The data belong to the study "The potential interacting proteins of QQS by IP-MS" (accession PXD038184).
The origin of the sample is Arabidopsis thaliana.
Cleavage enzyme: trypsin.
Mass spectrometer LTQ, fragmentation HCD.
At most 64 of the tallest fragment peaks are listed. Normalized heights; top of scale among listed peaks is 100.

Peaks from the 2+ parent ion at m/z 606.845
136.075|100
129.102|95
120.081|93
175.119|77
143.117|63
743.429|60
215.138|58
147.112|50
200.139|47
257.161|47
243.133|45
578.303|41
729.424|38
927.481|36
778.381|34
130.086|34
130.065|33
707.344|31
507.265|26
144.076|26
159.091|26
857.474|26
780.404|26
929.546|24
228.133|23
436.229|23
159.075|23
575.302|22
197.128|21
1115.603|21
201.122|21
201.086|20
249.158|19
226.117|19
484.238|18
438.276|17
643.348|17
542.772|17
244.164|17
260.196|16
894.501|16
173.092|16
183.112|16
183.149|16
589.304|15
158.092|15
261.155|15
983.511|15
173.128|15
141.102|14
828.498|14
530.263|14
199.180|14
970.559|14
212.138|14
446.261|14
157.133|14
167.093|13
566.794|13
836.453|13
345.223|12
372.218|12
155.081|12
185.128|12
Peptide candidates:
1. ELINPSIE[Carbamidomethyl]IK (strong)
Modified residues: carbamidomethylation on E8 | Formula: C54H93N13O18 | Calculated monoisotopic mass: 1211.6762 Da | Explained intensity: 24% | Cleavages seen: 6 of 9 | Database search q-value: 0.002 | Residues the ladder does not order: E1-L2, P5-I7
Peaks accounted for:
147.11,y1
260.20,y2
446.26,y3
743.43,y6
372.22,y6 2+
857.47,y7
970.56,y8
243.13,b2
129.10,y1-H2O
130.09,y1-NH3
215.14,a2